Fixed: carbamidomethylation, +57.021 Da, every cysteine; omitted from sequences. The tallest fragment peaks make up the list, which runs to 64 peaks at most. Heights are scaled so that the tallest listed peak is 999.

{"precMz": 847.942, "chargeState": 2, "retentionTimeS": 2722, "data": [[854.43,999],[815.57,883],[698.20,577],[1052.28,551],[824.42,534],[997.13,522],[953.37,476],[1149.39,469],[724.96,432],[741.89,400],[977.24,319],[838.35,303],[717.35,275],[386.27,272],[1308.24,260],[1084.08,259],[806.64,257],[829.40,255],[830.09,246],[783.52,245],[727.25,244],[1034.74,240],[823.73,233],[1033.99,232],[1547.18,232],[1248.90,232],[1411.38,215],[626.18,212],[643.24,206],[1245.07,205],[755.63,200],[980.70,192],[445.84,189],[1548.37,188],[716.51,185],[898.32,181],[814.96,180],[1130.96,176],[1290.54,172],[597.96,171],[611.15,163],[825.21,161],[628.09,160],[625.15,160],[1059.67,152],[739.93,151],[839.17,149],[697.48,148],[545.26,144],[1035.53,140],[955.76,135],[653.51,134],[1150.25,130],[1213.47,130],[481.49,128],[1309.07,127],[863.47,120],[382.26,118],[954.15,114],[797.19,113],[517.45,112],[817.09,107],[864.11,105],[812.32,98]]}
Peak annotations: y5 611.15, y6 698.20, y7 797.19, y8 854.43, y9 953.37, y10 1052.28, y13 1411.38, y15^2 812.32, b6 643.24, b9 898.32, b12 1213.47, b6-18 625.15, b6-17 626.18, b8-17 824.42
Matches:
  ALVNNMVVGVSEGFMK (99%)
Mods: none
Formula: C74H123N19O22S2
Calculated mass: 1693.8531 Da
Matched intensity: 29%
Bond coverage: 9 of 15
Protein: Large ribosomal subunit protein uL6 (rplF, A0A2T5IP81)
Precursor neutral mass: 1693.869 Da

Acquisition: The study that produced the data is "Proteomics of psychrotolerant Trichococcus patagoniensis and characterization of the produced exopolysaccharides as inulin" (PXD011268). The sample is from Trichococcus patagoniensis. Experimental condition: strain: DSM 18806T; material: cells; treatment: growth at 30 °C; extract: French press lysate, in-gel tryptic digest; fraction: gel slice d. Peptides were generated by digestion with trypsin. These are CID spectra acquired on LTQ Orbitrap. Expect fragment mass errors of up to 0.5 m/z.